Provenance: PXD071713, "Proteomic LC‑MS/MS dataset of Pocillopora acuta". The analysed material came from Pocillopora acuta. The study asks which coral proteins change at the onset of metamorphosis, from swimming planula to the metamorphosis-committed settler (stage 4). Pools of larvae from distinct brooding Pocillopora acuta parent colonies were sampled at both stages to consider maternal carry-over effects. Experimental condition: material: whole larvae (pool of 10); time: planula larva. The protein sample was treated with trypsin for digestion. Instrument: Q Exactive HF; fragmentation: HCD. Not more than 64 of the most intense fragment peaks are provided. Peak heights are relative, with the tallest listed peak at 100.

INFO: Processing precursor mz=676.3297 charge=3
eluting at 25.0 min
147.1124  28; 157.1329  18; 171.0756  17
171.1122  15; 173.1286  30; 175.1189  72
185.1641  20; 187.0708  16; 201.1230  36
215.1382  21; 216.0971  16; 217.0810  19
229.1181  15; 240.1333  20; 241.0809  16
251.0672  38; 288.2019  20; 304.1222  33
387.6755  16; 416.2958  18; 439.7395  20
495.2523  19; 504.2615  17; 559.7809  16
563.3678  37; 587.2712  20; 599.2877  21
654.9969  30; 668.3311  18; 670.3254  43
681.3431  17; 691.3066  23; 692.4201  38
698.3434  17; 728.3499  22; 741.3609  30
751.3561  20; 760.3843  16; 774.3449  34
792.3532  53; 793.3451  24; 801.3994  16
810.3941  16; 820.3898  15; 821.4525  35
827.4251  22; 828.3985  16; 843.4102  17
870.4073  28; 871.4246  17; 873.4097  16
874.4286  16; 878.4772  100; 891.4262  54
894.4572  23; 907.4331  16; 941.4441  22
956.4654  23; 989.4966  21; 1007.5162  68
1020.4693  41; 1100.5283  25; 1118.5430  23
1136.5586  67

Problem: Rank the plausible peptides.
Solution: KGTM(+15.99)QETVEEGEEFLKR
Est. probability: 0.99

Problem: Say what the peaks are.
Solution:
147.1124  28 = ?; 157.1329  18 = ?; 171.0756  17 = ?
171.1122  15 = ?; 173.1286  30 = internal TV-CO; 175.1189  72 = y1
185.1641  20 = ?; 187.0708  16 = internal EG; 201.1230  36 = internal TV
215.1382  21 = ?; 216.0971  16 = ?; 217.0810  19 = ?
229.1181  15 = internal VE; 240.1333  20 = ?; 241.0809  16 = ?
251.0672  38 = ?; 288.2019  20 = ?; 304.1222  33 = ?
387.6755  16 = b7-H2O++; 416.2958  18 = y3; 439.7395  20 = y7++
495.2523  19 = y8-H2O++; 504.2615  17 = y8++; 559.7809  16 = y9-H2O++
563.3678  37 = y4; 587.2712  20 = ?; 599.2877  21 = ?
654.9969  30 = precursor-CH4SO+++; 668.3311  18 = ?; 670.3254  43 = precursor-H2O+++
681.3431  17 = ?; 691.3066  23 = b6; 692.4201  38 = ?
698.3434  17 = ?; 728.3499  22 = ?; 741.3609  30 = ?
751.3561  20 = ?; 760.3843  16 = ?; 774.3449  34 = b7-H2O
792.3532  53 = b7; 793.3451  24 = ?; 801.3994  16 = ?
810.3941  16 = ?; 820.3898  15 = ?; 821.4525  35 = y6
827.4251  22 = b8-CH4SO; 828.3985  16 = ?; 843.4102  17 = ?
870.4073  28 = ?; 871.4246  17 = ?; 873.4097  16 = b8-H2O
874.4286  16 = ?; 878.4772  100 = y7; 891.4262  54 = b8
894.4572  23 = ?; 907.4331  16 = ?; 941.4441  22 = ?
956.4654  23 = b9-CH4SO; 989.4966  21 = y8-H2O; 1007.5162  68 = y8
1020.4693  41 = b9; 1100.5283  25 = ?; 1118.5430  23 = y9-H2O
1136.5586  67 = y9

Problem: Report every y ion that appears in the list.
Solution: y1, y3, y4, y6, y7, y8 and y9.

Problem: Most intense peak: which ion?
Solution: m/z 878.4772 is assigned as y7, that is, the last 7 residues (GEEFLKR), charge 1+.

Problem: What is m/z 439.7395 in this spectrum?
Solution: What appears at m/z 439.7395 is y7++, namely the last 7 residues (GEEFLKR), charge 2+.

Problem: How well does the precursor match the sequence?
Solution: The computed m/z is 676.3299; the error is therefore -0.2 ppm.